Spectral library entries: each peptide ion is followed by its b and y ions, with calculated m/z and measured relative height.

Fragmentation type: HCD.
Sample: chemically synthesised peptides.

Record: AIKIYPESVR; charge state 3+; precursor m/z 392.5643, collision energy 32
175.119	410	y(1)
181.113	10	y(3)++
185.128	110	b(2)
274.187	110	y(2)
294.161	320	y(5)++
313.223	100	b(3)
361.219	999	y(3)
375.693	10	y(6)++
426.307	340	b(4)
490.262	669	y(4)
496.282	50	y(8)++
587.315	719	y(5)
589.371	220	b(5)
750.378	240	y(6)
863.462	130	y(7)

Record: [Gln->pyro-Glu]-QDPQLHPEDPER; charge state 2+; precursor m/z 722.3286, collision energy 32
175.119	170	y(1)
304.162	10	y(2)
324.119	30	b(3)
371.672	30	y(6)++
401.214	999	y(3)
440.201	140	y(7)++
452.178	390	b(4)
496.743	20	y(8)++
516.241	70	y(4)
560.773	10	y(9)++
565.262	90	b(5)
609.299	280	y(10)++
645.284	20	y(5)
702.321	280	b(6)
742.337	949	y(6)
879.396	260	y(7)
928.416	10	b(8)
992.480	70	y(8)
1043.443	200	b(9)
1120.538	10	y(9)
1269.538	10	b(11)

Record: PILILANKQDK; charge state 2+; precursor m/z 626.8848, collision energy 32
147.113	130	y(1)
211.144	999	b(2)
262.140	70	y(2)
324.228	949	b(3)
390.198	70	y(3)
408.732	60	y(7)++
437.312	290	b(4)
465.274	50	y(8)++
518.293	100	y(4)
521.816	290	y(9)++
550.396	60	b(5)
553.832	10	b(10)++
578.358	130	y(10)++
621.433	40	b(6)
632.336	210	y(5)
703.373	500	y(6)
816.457	869	y(7)
929.541	619	y(8)
991.630	30	b(9)
1042.625	889	y(9)
1106.657	40	b(10)
1155.710	90	y(10)

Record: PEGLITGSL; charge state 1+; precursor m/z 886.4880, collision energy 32
219.134	40	y(2)
227.103	210	b(2)
276.155	20	y(3)
284.124	549	b(3)
377.203	70	y(4)
397.208	999	b(4)
490.287	50	y(5)
510.292	280	b(5)
611.340	80	b(6)
668.361	40	b(7)
755.393	50	b(8)

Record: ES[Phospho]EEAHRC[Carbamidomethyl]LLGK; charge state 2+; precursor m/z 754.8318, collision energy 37
147.113	300	y(1)
204.134	999	y(2)
317.218	420	y(3)
430.302	90	y(4)
442.250	90	y(7)++
477.769	210	y(8)++
542.290	110	y(9)++
590.333	70	y(5)
606.811	50	y(10)++
746.434	390	y(6)
883.493	490	y(7)
954.530	300	y(8)
1083.573	130	y(9)

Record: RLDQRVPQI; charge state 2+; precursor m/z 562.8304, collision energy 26
132.102	20	y(1)
270.192	40	b(2)
335.193	50	b(5)++
357.213	240	y(3)
384.727	90	b(6)++
385.219	999	b(3)
456.282	40	y(4)
497.283	100	b(8)++
740.441	969	y(6)
768.448	50	b(6)
855.468	30	y(7)
968.552	50	y(8)

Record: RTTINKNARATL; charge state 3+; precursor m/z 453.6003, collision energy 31
132.102	130	y(1)
233.150	50	y(2)
258.156	40	b(2)
323.188	40	y(6)++
357.716	80	b(6)++
359.204	410	b(3)
387.235	180	y(7)++
414.738	100	b(7)++
460.288	100	y(4)
472.288	629	b(4)
528.307	40	b(9)++
531.325	589	y(5)
563.826	50	b(10)++
586.331	490	b(5)
614.349	150	b(11)++
645.368	999	y(6)
714.426	130	b(6)
773.463	160	y(7)
887.506	70	y(8)

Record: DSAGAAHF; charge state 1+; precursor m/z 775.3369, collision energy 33
303.145	999	y(2)
331.125	100	b(4)
374.182	170	y(3)
402.162	190	b(5)
445.219	60	y(4)
473.199	140	b(6)
502.241	90	y(5)
573.278	80	y(6)
610.258	280	b(7)
660.310	60	y(7)

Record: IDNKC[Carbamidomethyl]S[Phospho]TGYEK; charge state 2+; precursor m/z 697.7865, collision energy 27
147.113	240	y(1)
229.118	100	b(2)
276.155	110	y(2)
343.161	130	b(3)
471.256	70	b(4)
496.240	100	y(4)
583.731	999	y(9)++
597.288	260	y(5)
631.287	140	b(5)
641.245	529	y(10)++
764.286	120	y(6)
924.317	230	y(7)
1052.412	70	y(8)
1119.418	90	b(9)
1248.460	150	b(10)

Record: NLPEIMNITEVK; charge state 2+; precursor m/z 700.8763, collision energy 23
228.134	90	b(2)
587.313	999	y(10)++
643.855	20	y(11)++
703.398	10	y(6)
834.439	30	y(7)
947.523	30	y(8)
1076.566	10	y(9)
1173.618	280	y(10)